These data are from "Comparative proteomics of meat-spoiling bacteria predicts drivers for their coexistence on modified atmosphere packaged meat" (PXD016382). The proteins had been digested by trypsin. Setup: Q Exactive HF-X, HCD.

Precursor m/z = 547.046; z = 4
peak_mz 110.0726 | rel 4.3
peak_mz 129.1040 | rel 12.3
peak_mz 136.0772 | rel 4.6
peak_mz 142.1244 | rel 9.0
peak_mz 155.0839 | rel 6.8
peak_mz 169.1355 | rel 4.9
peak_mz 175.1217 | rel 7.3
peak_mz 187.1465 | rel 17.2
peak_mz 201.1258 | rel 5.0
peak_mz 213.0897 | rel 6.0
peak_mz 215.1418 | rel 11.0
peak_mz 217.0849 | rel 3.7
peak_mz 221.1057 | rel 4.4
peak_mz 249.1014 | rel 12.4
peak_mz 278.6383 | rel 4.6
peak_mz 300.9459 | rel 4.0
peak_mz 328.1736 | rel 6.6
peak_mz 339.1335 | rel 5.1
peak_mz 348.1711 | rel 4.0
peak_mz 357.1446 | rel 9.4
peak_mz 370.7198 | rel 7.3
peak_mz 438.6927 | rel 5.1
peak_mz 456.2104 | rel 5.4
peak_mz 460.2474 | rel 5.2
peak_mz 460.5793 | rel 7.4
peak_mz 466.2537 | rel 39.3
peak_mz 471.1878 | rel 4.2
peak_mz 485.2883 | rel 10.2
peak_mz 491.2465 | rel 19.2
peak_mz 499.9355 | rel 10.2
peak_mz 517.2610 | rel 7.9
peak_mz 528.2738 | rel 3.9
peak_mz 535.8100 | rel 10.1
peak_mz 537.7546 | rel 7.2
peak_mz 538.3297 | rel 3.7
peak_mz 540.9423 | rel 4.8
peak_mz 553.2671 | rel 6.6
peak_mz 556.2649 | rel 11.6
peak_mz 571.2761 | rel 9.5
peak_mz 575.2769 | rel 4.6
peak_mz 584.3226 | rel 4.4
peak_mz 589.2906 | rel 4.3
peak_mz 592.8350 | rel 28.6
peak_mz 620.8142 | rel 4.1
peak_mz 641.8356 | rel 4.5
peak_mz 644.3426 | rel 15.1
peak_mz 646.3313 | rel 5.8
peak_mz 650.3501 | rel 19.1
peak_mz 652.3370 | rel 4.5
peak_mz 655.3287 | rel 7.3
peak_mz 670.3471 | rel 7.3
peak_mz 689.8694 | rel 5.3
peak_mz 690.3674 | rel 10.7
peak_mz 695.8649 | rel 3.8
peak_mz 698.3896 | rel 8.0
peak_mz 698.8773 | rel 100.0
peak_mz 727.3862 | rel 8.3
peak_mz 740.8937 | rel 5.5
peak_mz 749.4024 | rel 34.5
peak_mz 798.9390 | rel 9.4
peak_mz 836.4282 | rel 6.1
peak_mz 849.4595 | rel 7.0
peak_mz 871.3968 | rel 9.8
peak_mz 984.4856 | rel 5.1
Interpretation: LTDGTTVTPN[Deamidated]NTASRPSKPAR
Match confidence: 95%
Mods: deamidation on N10
Calculated monoisotopic mass: 2184.1135 Da
Bonds covered: 10 of 20
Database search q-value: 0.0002
Taxon: Leuconostoc gasicomitatum
Neutral mass: 2184.155 Da
Annotation: 175.1217: y1 | 485.2883: y9^2+ | 535.8100: y10^2+ | 592.8350: y11^2+ | 650.3501: y12^2+ | 698.8773: y13^2+ | 466.2537: y13^3+ | 749.4024: y14^2+ | 499.9355: y14^3+ | 798.9390: y15^2+ | 849.4595: y16^2+ | 215.1418: b2 | 589.2906: b6 | 584.3226: y11-17^2+ | 641.8356: y12-17^2+ | 689.8694: y13-18^2+ | 690.3674: y13-17^2+ | 740.8937: y14-17^2+ | 571.2761: b6-18 | 670.3471: b7-18 | 187.1465: a2 | 201.1258: int. TV | 213.0897: int. PN[Deamidated] | 217.0849: int. TD